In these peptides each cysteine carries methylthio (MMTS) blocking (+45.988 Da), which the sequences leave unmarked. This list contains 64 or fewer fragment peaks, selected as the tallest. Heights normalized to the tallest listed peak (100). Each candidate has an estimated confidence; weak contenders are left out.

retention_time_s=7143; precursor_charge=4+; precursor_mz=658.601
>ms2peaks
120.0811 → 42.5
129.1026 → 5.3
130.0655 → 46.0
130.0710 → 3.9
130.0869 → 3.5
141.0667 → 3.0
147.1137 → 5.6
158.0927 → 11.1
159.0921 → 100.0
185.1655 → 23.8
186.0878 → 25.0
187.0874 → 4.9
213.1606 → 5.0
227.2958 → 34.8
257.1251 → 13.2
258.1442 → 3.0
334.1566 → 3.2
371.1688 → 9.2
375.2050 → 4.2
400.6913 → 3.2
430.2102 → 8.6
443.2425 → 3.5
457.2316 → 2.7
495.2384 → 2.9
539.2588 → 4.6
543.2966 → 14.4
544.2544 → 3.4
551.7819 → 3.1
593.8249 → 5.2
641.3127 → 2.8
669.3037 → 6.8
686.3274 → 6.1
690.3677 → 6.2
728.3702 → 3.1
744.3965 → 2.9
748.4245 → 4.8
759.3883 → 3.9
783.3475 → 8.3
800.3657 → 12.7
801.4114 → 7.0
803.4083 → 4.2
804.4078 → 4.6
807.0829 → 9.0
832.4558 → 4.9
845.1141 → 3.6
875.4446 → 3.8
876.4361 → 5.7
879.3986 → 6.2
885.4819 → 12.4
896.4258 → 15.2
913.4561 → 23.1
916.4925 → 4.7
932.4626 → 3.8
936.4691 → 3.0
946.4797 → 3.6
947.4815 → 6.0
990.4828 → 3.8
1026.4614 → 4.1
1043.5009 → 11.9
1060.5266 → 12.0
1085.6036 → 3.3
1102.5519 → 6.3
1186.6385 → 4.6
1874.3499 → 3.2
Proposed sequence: VIN(+0.98)DRFGIVEGLMTTVHSITATQK
Estimated confidence: 0.80
Lower-ranked matches: -
Precursor neutral mass: 2630.375 Da
Peak annotations: {"120.0811": "immonium F", "129.1026": "y1-H2O+", "130.0869": "y1-NH3+", "147.1137": "y1+", "185.1655": "a2+", "213.1606": "b2+", "258.1442": "y2-NH3+", "443.2425": "y8++", "543.2966": "y10++", "593.8249": "y11++", "728.3702": "b6-H2O+", "744.3965": "y14++", "748.4245": "y7+", "803.4083": "b7+", "807.0829": "y22+++", "885.4819": "y8+", "916.4925": "b8+", "1085.6036": "y10+", "1186.6385": "y11+"}

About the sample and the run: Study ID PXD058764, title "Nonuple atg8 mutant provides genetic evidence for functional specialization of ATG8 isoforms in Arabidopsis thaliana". The material is from Arabidopsis thaliana. Conditions of this sample: strain: Col-0; material: seedlings, 7-day-old; extract: streptavidin pull-down of biotinylated proteins, on-bead trypsin digest. Enzyme: trypsin. Mass spectrometer: Orbitrap Exploris 480. Fragmentation method: HCD.